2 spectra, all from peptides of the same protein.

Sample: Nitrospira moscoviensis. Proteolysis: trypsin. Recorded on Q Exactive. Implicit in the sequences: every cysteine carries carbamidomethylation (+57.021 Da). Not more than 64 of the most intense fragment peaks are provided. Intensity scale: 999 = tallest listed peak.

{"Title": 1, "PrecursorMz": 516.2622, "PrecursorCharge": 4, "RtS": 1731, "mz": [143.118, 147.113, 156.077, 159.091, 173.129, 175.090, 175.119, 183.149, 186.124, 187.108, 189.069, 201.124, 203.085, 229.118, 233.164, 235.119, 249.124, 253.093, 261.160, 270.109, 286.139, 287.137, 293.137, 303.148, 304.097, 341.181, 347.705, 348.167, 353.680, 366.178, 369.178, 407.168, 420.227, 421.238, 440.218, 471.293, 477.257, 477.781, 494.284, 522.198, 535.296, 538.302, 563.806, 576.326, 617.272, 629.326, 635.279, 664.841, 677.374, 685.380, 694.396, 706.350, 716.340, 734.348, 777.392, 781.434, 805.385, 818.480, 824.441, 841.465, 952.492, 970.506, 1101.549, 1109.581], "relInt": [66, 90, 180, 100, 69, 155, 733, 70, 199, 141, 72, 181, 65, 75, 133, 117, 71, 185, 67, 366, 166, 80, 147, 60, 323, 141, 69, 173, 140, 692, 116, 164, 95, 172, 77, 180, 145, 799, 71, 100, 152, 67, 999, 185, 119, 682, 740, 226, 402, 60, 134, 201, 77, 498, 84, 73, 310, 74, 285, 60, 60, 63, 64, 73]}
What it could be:
#1 LDHPGDVAMGDLFTVYRR (very strong)
Peak assignments: int(AM-CO) (175.090), y1+ (175.119), int(MG) (189.069), a2+ (201.124), int(AM) (203.085), b2+ (229.118), int(LF-CO) (233.164), int(HP) (235.119), int(FT) (249.124), int(DH) (253.093), int(LF) (261.160), int(PGD) (270.109), int(DVA) (286.139), int(MGD) (304.097), y5++ (347.705), b3-H2O+ (348.167), b3+ (366.178), int(PGDV) (369.178), int(DHPG) (407.168), y6++ (421.238), int(PGDVA) (440.218), y3-NH3+ (477.257), y7++ (477.781), y3+ (494.284), y8++ (535.296), y9++ (563.806), y4-NH3+ (576.326), b6-H2O+ (617.272), y10++ (629.326), b6+ (635.279), y11++ (664.841), y5-NH3+ (677.374), y5+ (694.396), a7+ (706.350), b7-H2O+ (716.340), b7+ (734.348), a8+ (777.392), b8+ (805.385), y6-NH3+ (824.441), y6+ (841.465), y9-NH3+ (1109.581)

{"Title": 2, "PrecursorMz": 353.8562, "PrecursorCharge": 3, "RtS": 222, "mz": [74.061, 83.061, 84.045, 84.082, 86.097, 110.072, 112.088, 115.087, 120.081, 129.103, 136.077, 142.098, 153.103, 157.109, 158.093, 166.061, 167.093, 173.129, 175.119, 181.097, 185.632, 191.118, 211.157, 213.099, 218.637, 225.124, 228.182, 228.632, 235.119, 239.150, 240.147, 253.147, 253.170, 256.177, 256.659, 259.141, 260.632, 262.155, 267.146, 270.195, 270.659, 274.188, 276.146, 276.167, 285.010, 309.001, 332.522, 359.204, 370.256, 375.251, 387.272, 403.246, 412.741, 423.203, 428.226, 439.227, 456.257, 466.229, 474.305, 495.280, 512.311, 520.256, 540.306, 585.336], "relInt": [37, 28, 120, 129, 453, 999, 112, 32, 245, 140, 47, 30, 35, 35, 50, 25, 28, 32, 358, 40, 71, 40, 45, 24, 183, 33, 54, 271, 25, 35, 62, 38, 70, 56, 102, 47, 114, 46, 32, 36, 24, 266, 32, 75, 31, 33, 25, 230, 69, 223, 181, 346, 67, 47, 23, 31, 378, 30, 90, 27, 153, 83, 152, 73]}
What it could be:
#1 RVFHPM[Oxidation]TR (very strong)
Peak assignments: imm T (74.061), imm H (110.072), imm R-NH3 (112.088), imm F (120.081), y1-H2O+ (157.109), y1-NH3+ (158.093), y1+ (175.119), a2+ (228.182), y4-CH4SO++ (228.632), int(HP) (235.119), b2-NH3+ (239.150), b2+ (256.177), y2-NH3+ (259.141), y4++ (260.632), b4++ (270.659), y2+ (276.167), precursor-CH4SO+++ (332.522), y3-CH4SO+ (359.204), a3+ (375.251), b3+ (403.246), y3+ (423.203), y4-CH4SO+ (456.257), a4+ (512.311), y4+ (520.256), b4+ (540.306)

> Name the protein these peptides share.
OmpA-like domain-containing protein (NITMOv2_0169, A0A0K2G6X2).

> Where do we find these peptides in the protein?
LDHPGDVAMGDLFTVYRR (81-98), RVFHPMTR (101-108).

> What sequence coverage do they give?
The covered part amounts to 26 of 519 residues (5%).